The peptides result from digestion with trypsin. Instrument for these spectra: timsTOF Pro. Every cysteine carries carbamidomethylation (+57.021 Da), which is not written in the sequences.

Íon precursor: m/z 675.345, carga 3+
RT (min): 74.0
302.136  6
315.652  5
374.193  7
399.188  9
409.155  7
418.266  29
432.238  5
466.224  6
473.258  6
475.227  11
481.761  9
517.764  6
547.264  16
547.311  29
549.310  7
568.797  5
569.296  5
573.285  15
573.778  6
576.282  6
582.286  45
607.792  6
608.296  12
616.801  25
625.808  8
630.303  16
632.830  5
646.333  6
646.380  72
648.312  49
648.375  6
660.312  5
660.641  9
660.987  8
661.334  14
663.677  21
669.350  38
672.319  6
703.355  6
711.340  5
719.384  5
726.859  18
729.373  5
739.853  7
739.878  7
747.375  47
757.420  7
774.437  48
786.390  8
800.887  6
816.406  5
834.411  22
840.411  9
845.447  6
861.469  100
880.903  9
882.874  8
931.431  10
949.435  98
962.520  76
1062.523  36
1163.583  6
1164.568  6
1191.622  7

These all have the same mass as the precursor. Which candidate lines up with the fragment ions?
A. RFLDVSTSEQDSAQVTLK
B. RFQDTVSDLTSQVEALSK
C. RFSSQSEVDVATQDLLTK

B (RFQDTVSDLTSQVEALSK). Matched b and y ions: 3 for A, 19 for B and 0 for C.

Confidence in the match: 0.99
Identified fragments:
  418.27 y4
  547.31 y5
  646.38 y6
  774.44 y7
  861.47 y8
  962.52 y9
  481.76 y9++
  432.24 b3
  547.26 b4
  648.31 b5
  747.38 b6
  374.19 b6++
  834.41 b7
  949.44 b8
  475.23 b8++
  1062.52 b9
  1163.58 b10
  582.29 b10++
  625.81 b11++
  757.42 y7-NH3
  630.30 b5-H2O
  315.65 b5-H2O++
  729.37 b6-H2O
  816.41 b7-H2O
  931.43 b8-H2O
  466.22 b8-H2O++
  573.29 b10-H2O++
  573.78 b10-NH3++
  616.80 b11-H2O++
  719.38 a6
  669.35 precursor-H2O+++
  302.14 internal VSD